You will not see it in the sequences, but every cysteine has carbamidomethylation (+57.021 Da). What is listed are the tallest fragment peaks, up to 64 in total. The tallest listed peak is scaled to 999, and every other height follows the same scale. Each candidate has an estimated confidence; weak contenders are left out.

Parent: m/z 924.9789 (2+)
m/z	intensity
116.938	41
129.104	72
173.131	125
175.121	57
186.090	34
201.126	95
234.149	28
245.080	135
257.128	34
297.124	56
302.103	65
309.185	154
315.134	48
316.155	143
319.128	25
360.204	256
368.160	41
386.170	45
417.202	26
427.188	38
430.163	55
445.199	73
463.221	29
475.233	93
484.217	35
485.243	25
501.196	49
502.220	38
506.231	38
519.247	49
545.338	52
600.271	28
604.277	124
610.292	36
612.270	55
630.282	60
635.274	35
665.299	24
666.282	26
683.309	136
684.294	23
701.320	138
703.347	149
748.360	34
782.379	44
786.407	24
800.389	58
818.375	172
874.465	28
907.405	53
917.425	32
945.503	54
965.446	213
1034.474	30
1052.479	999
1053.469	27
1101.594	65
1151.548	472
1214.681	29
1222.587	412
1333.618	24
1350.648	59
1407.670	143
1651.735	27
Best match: DDKFELGVAAEEPTISK, 90%
Modifications: none
Chemical formula: C81H129N19O30
Calculated mass: 1847.9153 Da
Mass error: +15.1 ppm
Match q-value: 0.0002
Observed mass: 1847.943 Da
Stretches of unproven order: D1-F4, G7-V8, A10-E12, P13-I15, S16-K17
Assignments: 234.15 [y2]; 545.34 [y5]; 874.47 [y8]; 945.50 [y9]; 1101.59 [y11]; 1214.68 [y12]; 506.23 [b4]; 635.27 [b5]; 748.36 [b6]; 129.10 [y1-H2O]; 786.41 [y7-NH3]

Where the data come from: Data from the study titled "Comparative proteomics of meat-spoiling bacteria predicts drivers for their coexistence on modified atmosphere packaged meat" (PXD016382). Sample details: material: bacterial cells; medium: meat simulation medium; time: exponential growth phase. Digestion enzyme: trypsin. Which instrument and fragmentation? Q Exactive HF-X and HCD.